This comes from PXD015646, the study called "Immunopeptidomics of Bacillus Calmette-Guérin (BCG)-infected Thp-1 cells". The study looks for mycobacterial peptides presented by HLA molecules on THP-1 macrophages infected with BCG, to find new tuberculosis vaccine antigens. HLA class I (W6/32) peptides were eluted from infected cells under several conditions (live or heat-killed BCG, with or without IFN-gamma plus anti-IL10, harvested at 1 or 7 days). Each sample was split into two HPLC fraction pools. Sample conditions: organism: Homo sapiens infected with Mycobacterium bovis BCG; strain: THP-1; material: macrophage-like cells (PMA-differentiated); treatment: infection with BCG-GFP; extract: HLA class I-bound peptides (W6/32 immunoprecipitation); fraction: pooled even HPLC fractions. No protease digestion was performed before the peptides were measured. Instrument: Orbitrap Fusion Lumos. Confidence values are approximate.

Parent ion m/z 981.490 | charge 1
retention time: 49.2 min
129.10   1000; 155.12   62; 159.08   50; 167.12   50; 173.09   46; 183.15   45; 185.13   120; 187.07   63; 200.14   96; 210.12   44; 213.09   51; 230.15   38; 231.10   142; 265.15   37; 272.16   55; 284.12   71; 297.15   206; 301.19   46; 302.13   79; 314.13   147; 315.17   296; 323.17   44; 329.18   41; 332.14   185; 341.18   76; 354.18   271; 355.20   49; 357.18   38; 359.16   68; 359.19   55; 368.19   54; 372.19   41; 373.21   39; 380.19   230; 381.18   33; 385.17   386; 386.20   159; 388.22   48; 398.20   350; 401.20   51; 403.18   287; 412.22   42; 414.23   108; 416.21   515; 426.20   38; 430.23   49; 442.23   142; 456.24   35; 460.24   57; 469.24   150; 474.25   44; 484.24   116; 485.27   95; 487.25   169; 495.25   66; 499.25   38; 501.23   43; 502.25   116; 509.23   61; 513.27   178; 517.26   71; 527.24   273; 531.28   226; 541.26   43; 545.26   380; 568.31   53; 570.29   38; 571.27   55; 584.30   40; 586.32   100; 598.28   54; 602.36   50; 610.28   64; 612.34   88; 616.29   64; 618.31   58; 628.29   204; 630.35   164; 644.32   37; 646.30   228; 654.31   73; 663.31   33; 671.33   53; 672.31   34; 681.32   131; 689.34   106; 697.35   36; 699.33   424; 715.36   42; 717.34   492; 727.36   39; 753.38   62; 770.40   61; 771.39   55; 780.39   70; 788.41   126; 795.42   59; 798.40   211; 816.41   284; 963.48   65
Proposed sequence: DAKTETAVF
Posterior probability: 0.99
Next best: none found
Formula: C43H68N10O16 | Intensity explained: 46% | Bond coverage: 7 of 8 | Precursor neutral mass: 980.483 Da | Stretches of unproven order: D1-A2
Identified fragments: 265.15 y2 | 795.42 y7 | 187.07 b2 | 315.17 b3 | 416.21 b4 | 545.26 b5 | 646.30 b6 | 717.34 b7 | 816.41 b8 | 398.20 b4-H2O | 527.24 b5-H2O | 628.29 b6-H2O | 699.33 b7-H2O | 798.40 b8-H2O | 159.08 a2 | 388.22 a4 | 517.26 a5 | 618.31 a6 | 689.34 a7 | 788.41 a8 | 963.48 parent-H2O | 272.16 int TAV | 284.12 int ETA-H2O | 301.19 int AKT | 302.13 int ETA | 314.13 int TET-H2O | 332.14 int TET | 341.18 int KTE-H2O | 359.19 int KTE | 401.20 int ETAV | 403.18 int TETA | 430.23 int AKTE | 460.24 int KTET